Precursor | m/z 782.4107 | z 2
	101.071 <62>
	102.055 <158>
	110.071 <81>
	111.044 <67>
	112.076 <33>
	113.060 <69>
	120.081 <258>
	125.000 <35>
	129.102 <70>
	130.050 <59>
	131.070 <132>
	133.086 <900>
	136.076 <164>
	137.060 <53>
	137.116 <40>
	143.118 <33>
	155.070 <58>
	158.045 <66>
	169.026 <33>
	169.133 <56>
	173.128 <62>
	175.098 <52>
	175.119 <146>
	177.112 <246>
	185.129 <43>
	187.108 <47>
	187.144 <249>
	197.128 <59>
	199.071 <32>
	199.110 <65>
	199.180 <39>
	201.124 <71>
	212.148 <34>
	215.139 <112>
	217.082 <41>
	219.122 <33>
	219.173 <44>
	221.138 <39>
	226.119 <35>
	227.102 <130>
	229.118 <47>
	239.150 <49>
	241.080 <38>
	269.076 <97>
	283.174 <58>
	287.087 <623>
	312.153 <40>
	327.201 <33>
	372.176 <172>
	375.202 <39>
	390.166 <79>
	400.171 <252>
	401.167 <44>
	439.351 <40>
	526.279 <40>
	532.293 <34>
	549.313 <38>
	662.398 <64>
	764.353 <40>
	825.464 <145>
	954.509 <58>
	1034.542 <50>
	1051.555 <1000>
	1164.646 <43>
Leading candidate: (ac)-DELIPEYLNFIR
Estimated probability: 0.99
PTMs: acetylation on the N-terminus; Formula: C73H110N16O22; Protein: Heat shock protein HSP 90-beta (HSP90AB1, P08238); Position in protein: 367-378; Organism: Homo sapiens
Ion assignments:
	101.071 <62> (?)
	102.055 <158> (immonium E)
	110.071 <81> (?)
	111.044 <67> (?)
	112.076 <33> (?)
	113.060 <69> (?)
	120.081 <258> (immonium F)
	125.000 <35> (?)
	129.102 <70> (?)
	130.050 <59> (a1)
	131.070 <132> (?)
	133.086 <900> (?)
	136.076 <164> (immonium Y)
	137.060 <53> (?)
	137.116 <40> (?)
	143.118 <33> (?)
	155.070 <58> (?)
	158.045 <66> (b1)
	169.026 <33> (?)
	169.133 <56> (?)
	173.128 <62> (?)
	175.098 <52> (?)
	175.119 <146> (y1)
	177.112 <246> (?)
	185.129 <43> (?)
	187.108 <47> (?)
	187.144 <249> (?)
	197.128 <59> (?)
	199.071 <32> (?)
	199.110 <65> (?)
	199.180 <39> (?)
	201.124 <71> (?)
	212.148 <34> (?)
	215.139 <112> (?)
	217.082 <41> (?)
	219.122 <33> (?)
	219.173 <44> (?)
	221.138 <39> (?)
	226.119 <35> (?)
	227.102 <130> (internal-PE)
	229.118 <47> (?)
	239.150 <49> (?)
	241.080 <38> (?)
	269.076 <97> (b2-H2O)
	283.174 <58> (?)
	287.087 <623> (b2)
	312.153 <40> (?)
	327.201 <33> (?)
	372.176 <172> (a3)
	375.202 <39> (internal-LNF)
	390.166 <79> (internal-PEY)
	400.171 <252> (b3)
	401.167 <44> (?)
	439.351 <40> (?)
	526.279 <40> (y8 2+)
	532.293 <34> (y4-NH3)
	549.313 <38> (y4)
	662.398 <64> (y5)
	764.353 <40> (?)
	825.464 <145> (y6)
	954.509 <58> (y7)
	1034.542 <50> (?)
	1051.555 <1000> (y8)
	1164.646 <43> (y9)

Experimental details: The sample was obtained from Homo sapiens. Recorded for this sample: material: breast tumour tissue (FFPE) spiked with super-SILAC mix. The technique used to fragment the peptides was HCD.